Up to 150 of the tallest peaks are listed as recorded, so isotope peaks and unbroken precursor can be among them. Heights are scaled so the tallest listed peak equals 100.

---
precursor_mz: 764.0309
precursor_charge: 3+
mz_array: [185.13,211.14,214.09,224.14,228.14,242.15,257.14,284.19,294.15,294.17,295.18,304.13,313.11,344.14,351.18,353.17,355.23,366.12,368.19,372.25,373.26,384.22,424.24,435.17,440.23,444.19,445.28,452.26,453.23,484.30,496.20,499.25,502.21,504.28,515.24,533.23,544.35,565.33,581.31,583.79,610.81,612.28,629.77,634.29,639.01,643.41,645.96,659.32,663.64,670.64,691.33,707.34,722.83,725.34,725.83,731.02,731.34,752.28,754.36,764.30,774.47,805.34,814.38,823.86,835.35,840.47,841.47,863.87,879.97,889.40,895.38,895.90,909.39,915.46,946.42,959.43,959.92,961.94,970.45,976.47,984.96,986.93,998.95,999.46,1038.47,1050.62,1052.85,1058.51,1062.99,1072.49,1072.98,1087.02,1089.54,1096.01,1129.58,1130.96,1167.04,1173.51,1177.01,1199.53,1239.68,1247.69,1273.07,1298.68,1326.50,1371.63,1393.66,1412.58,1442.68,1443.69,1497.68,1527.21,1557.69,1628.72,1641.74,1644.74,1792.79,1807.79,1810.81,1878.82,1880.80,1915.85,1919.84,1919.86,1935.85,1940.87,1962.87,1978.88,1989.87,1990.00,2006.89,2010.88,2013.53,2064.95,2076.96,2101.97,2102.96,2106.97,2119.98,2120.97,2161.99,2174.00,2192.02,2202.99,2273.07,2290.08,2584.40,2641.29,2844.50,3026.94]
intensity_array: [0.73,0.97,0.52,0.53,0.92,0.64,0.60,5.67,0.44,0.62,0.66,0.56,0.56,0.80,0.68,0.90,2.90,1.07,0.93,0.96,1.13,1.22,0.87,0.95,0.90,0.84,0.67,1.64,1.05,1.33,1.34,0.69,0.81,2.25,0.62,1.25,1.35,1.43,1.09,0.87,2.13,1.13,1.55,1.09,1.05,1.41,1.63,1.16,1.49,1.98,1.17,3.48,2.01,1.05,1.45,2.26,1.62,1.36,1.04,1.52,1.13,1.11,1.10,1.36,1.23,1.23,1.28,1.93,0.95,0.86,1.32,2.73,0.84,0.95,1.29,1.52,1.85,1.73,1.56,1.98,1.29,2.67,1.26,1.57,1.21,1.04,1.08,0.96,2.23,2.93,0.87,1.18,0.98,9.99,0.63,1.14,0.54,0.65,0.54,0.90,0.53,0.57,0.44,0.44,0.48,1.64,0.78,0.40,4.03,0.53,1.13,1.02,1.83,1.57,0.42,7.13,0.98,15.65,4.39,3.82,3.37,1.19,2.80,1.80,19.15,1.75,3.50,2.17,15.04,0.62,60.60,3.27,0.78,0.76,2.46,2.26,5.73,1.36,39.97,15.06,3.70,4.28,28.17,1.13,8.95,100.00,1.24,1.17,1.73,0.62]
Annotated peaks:
452.26,y4
565.33,y5
840.47,y7
629.77,y10 2+
1371.63,y11
1442.68,y12
1557.69,y13
1644.74,y14
1807.79,y15
1935.85,y16
2006.89,y17
2119.98,y18
1096.01,y19 2+
284.19,b3
355.23,b4
725.83,b13 2+
998.95,b18 2+
1072.49,b19 2+
895.38,y15-H2O 2+
895.90,y15-NH3 2+
959.43,y16-H2O 2+
959.92,y16-NH3 2+
1989.87,y17-NH3
2101.97,y18-H2O
2102.96,y18-NH3
2174.00,y19-NH3
1087.02,y19-H2O 2+
1878.82,b17-NH3
1978.88,b18-H2O
2290.08,precursor
242.15,int(QL)
841.47,y7 isotope
1443.69,y12 isotope
2120.97,y18 isotope
Peptide call: VALAQYSDALHNEFQLGTFK + a calcium ion in place of two protons (+37.947 Da) (site open)
Confidence: 90%

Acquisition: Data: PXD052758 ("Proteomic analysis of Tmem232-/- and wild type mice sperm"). The sample analysed here came from Mus musculus. Sample details: material: sperm from caudal epididymis; time: 8 weeks old; multiplexed genotypes: Tmem232 knockout and wild type. Peptides were produced with trypsin as the protease. Analysis was carried out on timsTOF Pro. Where isotope peaks gave a fragment's charge, it was converted to its singly charged m/z.